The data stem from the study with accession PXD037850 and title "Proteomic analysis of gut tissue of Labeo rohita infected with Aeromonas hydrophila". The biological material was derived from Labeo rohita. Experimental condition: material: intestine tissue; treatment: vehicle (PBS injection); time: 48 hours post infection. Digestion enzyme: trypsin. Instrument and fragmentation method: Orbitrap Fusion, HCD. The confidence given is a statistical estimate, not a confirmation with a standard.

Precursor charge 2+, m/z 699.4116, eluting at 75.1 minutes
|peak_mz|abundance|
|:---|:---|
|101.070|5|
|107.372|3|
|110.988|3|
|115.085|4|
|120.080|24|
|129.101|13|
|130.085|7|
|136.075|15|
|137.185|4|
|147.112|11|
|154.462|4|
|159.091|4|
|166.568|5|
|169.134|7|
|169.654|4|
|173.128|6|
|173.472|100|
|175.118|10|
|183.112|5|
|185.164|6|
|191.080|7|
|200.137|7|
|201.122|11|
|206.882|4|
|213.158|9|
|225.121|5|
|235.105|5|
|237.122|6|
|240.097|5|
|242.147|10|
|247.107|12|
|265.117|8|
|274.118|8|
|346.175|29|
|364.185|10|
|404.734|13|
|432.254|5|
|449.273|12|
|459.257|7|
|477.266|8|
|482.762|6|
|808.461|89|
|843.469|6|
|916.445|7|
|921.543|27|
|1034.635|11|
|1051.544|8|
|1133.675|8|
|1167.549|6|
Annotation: [(101.070, "Imm-Q"), (136.075, "Imm-Y"), (173.128, "TV-CO internal"), (175.118, "y1"), (183.112, "TV-H2O internal"), (185.164, "VI-CO internal"), (201.122, "TV internal"), (213.158, "VI internal"), (237.122, "a2"), (242.147, "QL internal"), (247.107, "b2-H2O"), (265.117, "b2"), (346.175, "b3-H2O"), (364.185, "b3"), (404.734, "y7++"), (449.273, "a4"), (459.257, "b4-H2O"), (477.266, "b4"), (808.461, "y7"), (921.543, "y8"), (1034.635, "y9")]
Putative peptide: YTVIIPPQLTPR (0.90)
Modified residues: none; Theoretical neutral mass: 1396.8078 Da; Precursor mass error: +0.6 ppm; Bonds covered: 5 of 11; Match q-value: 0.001; Precursor neutral mass: 1396.809 Da; Residues whose order the peaks leave open: Y1-T2, P6-P11